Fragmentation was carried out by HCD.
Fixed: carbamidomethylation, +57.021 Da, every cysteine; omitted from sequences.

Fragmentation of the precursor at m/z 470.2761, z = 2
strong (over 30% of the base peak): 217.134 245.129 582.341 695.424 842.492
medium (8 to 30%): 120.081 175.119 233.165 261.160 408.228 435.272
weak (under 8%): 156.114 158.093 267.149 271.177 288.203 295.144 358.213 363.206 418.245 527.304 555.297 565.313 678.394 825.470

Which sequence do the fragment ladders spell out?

The precursor at m/z 470.2761 with charge 2+ has a neutral mass of 938.538 Da.

For the y series, read from the C-terminus and start from water plus a proton (19.018):
y1 175.119: +156.101 = R
y2 288.203: +113.084 = L/I
y3 435.272: +147.069 = F
y4 582.341: +147.069 = F
y5 695.424: +113.083 = L/I
y6 842.492: +147.068 = F
From: last y ion; to: whole peptide (MH+); difference: 97.05 = P

b series | from N-terminus | start H+ (1.007):
b2 245.129: +244.122 = a gap that could be F + P, or L/I + M
b3 358.213: +113.084 = L/I

Matched to PFLFFIR, 938.538 Da calc. Caveat: nothing in these steps tells L from I.

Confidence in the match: secure, 99%
Annotated peaks:
imm F	120.08
y1-17	158.09
y1	175.12
a2	217.13
internal FL-28	233.17
b2	245.13
internal FL	261.16
internal FF-28	267.15
y2-17	271.18
y2	288.20
internal FF	295.14
b3	358.21
internal FLF	408.23
y3-17	418.25
y3	435.27
internal FLFF	555.30
y4-17	565.31
y4	582.34
y5-17	678.39
y5	695.42
y6-17	825.47
y6	842.49